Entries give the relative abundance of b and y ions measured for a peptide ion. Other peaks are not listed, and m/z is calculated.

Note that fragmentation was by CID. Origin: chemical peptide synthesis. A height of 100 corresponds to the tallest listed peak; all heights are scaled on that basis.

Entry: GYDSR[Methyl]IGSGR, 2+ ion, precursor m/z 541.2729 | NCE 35
373.717(100) y7++|376.194(6) y4|423.151(2) b4|
431.230(3) y8++|489.278(9) y5|593.268(2) b5|
706.352(1) b6|763.373(1) b7|907.427(2) b9

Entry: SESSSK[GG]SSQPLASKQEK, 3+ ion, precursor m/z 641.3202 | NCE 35
217.082(13) b2|276.155(1) y2|304.114(3) b3|
345.693(2) y6++|391.146(1) b4|404.214(3) y3|
447.694(1) b8++|450.761(42) y8++|511.723(9) b9++|
532.309(3) y4|558.306(7) y10++|560.249(9) b10++|
601.822(38) y11++|616.791(7) b11++|619.341(22) y5|
690.378(22) y6|720.316(6) b6|722.891(16) y12++|
766.407(24) y13++|803.462(5) y7|807.348(6) b7|
809.923(53) y14++|823.903(3) b15++|853.439(100) y15++|
888.424(8) b16++|894.380(3) b8|900.515(31) y8|
1022.439(11) b9

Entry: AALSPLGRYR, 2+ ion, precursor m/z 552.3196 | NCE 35
175.119(19) y1|256.166(21) b3|332.698(4) y5++|
338.182(27) y2|343.198(23) b4|381.224(81) y6++|
424.741(96) y7++|440.250(4) b5|481.283(75) y8++|
494.283(4) y3|516.801(35) y9++|664.389(10) y5|
761.442(100) y6|766.457(27) b8|848.474(33) y7|
929.520(33) b9|961.558(6) y8

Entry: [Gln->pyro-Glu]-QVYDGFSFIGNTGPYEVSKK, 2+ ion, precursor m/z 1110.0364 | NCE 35
362.240(4) y3|374.171(2) b3|461.308(7) y4|
489.198(6) b4|546.219(36) b5|590.351(6) y5|
646.846(11) y12++|693.288(26) b6|720.380(5) y13++|
753.414(1) y6|763.896(16) y14++|780.320(9) b7|
837.430(4) y15++|850.467(14) y7|865.941(91) y16++|
907.488(30) y8|923.455(11) y17++|927.388(2) b8|
1004.986(9) y18++|1008.536(20) y9|1040.472(5) b9|
1122.579(10) y10|1179.600(100) y11|1292.684(33) y12|
1312.584(6) b12|1439.753(16) y13|1526.785(18) y14

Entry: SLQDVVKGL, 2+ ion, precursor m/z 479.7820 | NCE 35
189.123(20) y2|201.123(22) b2|317.218(40) y3|
329.182(12) b3|379.724(100) y7++|385.724(3) b7++|
414.235(6) b8++|416.287(44) y4|436.266(6) y8++|
444.209(9) b4|515.355(14) y5|543.277(26) b5|
630.382(46) y6|642.346(37) b6|758.441(49) y7|
770.441(17) b7|827.462(12) b8

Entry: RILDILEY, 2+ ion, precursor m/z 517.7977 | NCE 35
182.081(37) y1|270.192(2) b2|311.124(13) y2|
362.739(2) b6++|424.208(8) y3|427.261(32) b7++|
498.303(2) b4|537.292(1) y4|611.388(14) b5|
724.472(49) b6|765.403(3) y6|853.514(100) b7

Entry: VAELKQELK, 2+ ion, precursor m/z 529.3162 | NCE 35
171.113(16) b2|260.197(54) y2|300.155(23) b3|
379.742(13) y6++|389.239(6) y3|399.721(2) b7++|
413.239(14) b4|444.263(34) y7++|456.263(3) b8++|
479.782(100) y8++|517.298(36) y4|541.334(5) b5|
645.393(44) y5|669.393(6) b6|758.477(46) y6|
798.436(69) b7|887.520(33) y7|911.520(27) b8|
958.557(7) y8

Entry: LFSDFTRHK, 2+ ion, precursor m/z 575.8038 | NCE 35
261.160(29) b2|284.172(7) y2|348.192(7) b3|
402.212(29) y6++|440.273(14) y3|445.728(71) y7++|
463.219(36) b4|502.751(29) b8++|519.262(57) y8++|
541.320(29) y4|688.389(50) y5|803.416(21) y6|
867.436(43) b7|890.448(100) y7|1004.495(57) b8

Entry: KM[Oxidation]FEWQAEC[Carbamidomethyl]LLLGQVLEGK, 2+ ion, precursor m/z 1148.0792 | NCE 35
446.261(25) y4|545.329(19) y5|552.249(6) b4|
673.388(6) y6|730.409(100) y7|738.328(12) b5|
843.493(69) y8|866.387(19) b6|925.452(12) b15++|
937.424(12) b7|956.578(44) y9|1046.516(12) b17++|
1066.466(31) b8|1069.662(19) y10|1084.032(6) y18++|
1226.497(12) b9|1229.692(44) y11|1339.581(19) b10|
1358.735(31) y12|1429.772(50) y13|1452.665(31) b11|
1557.830(25) y14|1565.749(44) b12|1622.771(6) b13|
1743.910(31) y15|1750.829(6) b14|1849.898(12) b15

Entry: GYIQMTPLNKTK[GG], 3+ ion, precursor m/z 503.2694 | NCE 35
221.092(11) b2|261.156(1) y1|302.674(1) y4++|
334.176(8) b3|407.743(15) y6++|458.267(17) y7++|
462.235(4) b4|490.298(3) y3|523.787(11) y8++|
587.816(25) y9++|593.275(5) b5|604.341(7) y4|
644.358(100) y10++|694.323(3) b6|814.478(5) y6|
1046.566(1) y8